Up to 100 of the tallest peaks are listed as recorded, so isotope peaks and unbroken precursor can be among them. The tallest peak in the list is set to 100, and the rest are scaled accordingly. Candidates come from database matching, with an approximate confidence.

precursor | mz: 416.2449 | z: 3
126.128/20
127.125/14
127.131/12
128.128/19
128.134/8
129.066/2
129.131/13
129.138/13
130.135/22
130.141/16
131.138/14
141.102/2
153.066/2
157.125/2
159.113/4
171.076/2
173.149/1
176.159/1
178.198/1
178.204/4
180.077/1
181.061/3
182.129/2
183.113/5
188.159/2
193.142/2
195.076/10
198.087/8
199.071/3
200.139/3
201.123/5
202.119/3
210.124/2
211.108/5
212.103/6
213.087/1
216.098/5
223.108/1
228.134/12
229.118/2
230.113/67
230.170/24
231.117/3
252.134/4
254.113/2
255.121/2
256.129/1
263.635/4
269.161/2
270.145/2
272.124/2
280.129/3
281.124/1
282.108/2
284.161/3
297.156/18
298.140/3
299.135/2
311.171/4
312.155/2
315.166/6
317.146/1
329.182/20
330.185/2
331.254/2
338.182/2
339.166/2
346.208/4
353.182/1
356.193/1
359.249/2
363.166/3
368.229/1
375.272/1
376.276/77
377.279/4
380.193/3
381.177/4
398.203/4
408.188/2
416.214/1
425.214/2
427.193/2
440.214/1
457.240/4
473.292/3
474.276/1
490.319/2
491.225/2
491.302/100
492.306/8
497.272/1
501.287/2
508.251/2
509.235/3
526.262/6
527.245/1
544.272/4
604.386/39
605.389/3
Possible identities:
1) TQVQSVIDK[+229.1629] - 0.99
Calculated mass: 1245.7132 Da; Intensity explained: 81%; Source protein: Apolipoprotein A-I (Apoa1, Q00623); Location: 248-256; Stretches of unproven order: T1-Q2
Fragment matches: 491.302 = y2 | 376.276 = y1 | 230.113 = b2 | 604.386 = y3 | 230.170 = cleaved tag | 130.135 = reporter | 329.182 = b3 | 126.128 = reporter | 128.128 = reporter | 297.156 = int VQS-H2O | 130.141 = reporter | 131.138 = reporter | 127.125 = reporter | 129.138 = reporter | 129.131 = reporter | 228.134 = int QV | 127.131 = reporter | 128.134 = reporter | 492.306 = y2 13C | 198.087 = int QS-H2O | 315.166 = int VQS | 526.262 = b5-H2O | 212.103 = b2-H2O | 216.098 = int QS | 201.123 = int ID-CO | 377.279 = y1 13C | 544.272 = b5 | 311.171 = b3-H2O | 457.240 = b4 | 605.389 = y3 13C | 473.292 = y2-H2O | 200.139 = int QV-CO | 231.117 = b2 13C | 202.119 = a2 | 359.249 = y1-NH3 | 330.185 = b3 13C | 229.118 = int ID | 312.155 = b3-NH3 | 356.193 = int QVQ | 213.087 = b2-NH3 | 527.245 = b5-NH3 | 474.276 = y2-NH3 | 440.214 = b4-NH3

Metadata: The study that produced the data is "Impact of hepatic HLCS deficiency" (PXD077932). Derived from Mus musculus. The sample: run type: fraction series; material: liver; genotype: Hlcs floxed; time: 24 h fasted; tmt mix: eGFP-injected control and iCre-injected Hlcs liver knockout; fraction: 21. The protease here was trypsin. The instrument was Orbitrap Fusion Lumos, and the fragmentation method was HCD.